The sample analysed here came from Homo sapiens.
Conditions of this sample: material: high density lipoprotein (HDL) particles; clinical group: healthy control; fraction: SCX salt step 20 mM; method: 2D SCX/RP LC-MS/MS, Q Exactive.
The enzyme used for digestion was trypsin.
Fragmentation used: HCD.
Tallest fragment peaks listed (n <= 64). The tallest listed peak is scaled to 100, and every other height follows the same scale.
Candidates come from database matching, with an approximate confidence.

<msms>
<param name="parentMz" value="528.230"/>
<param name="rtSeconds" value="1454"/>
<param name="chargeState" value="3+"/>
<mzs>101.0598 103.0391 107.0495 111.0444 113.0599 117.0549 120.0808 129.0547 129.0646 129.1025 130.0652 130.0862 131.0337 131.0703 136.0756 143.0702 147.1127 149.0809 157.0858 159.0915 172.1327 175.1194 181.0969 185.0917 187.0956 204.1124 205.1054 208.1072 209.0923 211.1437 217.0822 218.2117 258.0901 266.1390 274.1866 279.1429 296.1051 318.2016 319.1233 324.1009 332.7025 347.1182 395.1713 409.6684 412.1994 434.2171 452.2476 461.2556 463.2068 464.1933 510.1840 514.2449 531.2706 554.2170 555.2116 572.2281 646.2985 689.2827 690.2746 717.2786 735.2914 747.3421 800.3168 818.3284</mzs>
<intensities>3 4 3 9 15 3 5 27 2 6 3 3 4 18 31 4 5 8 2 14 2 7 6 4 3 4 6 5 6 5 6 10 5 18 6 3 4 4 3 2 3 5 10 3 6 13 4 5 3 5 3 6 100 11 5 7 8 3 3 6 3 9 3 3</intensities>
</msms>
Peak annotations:
* 531.27 = y4
* 136.08 = immonium Y
* 266.14 = y4++
* 159.09 = immonium W
* 434.22 = y3
* 554.22 = b4-H2O
* 395.17 = b3-NH3
* 747.34 = y6
* 646.30 = y5
* 175.12 = y1
* 572.23 = b4
* 717.28 = b5-H2O
* 209.09 = b2-NH3
* 412.20 = b3
* 514.24 = y4-NH3
* 274.19 = y2
* 217.08 = internal TD
* 208.11 = b2-H2O
* 258.09 = internal PC(+57.02)
* 347.12 = internal WC(+57.02)
* 296.11 = internal C(+57.02)Y-CO
* 735.29 = b5
* 510.18 = internal WC(+57.02)Y
* 818.33 = b6-H2O
* 319.12 = internal WC(+57.02)-CO
* 324.10 = internal C(+57.02)Y
Best hit: QPWC(+57.02)YTTDPC(+57.02)VR
Conf.: 0.99
Monoisotopic mass: 1581.6704 Da | Intensity explained: 59% | Backbone bonds with an ion: 9 of 11 | Protein's organism: Homo sapiens